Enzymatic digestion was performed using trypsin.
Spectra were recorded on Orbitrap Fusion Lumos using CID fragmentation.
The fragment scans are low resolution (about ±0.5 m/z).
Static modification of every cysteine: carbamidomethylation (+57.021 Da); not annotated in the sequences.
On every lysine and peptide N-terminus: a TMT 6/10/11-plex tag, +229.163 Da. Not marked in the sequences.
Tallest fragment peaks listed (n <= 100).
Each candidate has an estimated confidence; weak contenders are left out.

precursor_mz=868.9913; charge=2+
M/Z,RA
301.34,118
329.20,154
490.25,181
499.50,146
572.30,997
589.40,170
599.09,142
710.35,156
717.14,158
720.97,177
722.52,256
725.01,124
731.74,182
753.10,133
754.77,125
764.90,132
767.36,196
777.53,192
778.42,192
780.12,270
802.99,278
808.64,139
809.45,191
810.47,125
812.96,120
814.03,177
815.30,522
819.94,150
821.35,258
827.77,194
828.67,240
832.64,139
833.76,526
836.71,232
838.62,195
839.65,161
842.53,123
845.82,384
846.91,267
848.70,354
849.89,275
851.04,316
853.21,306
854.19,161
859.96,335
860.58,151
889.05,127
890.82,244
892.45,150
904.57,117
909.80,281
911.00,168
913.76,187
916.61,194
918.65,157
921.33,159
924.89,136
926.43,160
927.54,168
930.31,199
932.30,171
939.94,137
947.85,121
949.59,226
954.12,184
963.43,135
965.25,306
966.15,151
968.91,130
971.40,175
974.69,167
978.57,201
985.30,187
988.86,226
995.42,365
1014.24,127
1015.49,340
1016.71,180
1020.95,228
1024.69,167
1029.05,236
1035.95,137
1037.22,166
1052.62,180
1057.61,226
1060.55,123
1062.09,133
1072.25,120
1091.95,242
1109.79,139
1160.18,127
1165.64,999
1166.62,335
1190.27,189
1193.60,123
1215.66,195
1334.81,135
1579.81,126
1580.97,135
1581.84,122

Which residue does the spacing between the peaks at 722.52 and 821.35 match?
The interval measures 98.83 and matches valine (V), residue mass 99.07.

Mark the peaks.
722.52 y6, 821.35 y7 +V, 965.25 y9 +SG, 1052.62 y10 +S, 1165.64 y11 +L, 329.20 b1 +V, 572.30 b3 +QD, 916.61 b7, 1015.49 b8 +V, 1215.66 b10 +LS, 842.53 b6-NH3, 301.34 a1, 859.96 prec-H2O(2+), 966.15 y9 M+1, 1166.62 y11 M+1

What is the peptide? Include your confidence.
{"VQDLSSGVLSFSLR": 0.99}

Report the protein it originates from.
Integrator complex assembly factor BRAT1 (BRAT1, Q6PJG6), residues 65 to 78.

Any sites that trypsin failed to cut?
No.

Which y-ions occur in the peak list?
y6, y7, y9, y10 and y11.

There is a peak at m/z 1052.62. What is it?
m/z 1052.62 is identified as y10, representing the last 10 residues (SSGVLSFSLR), charge 1+.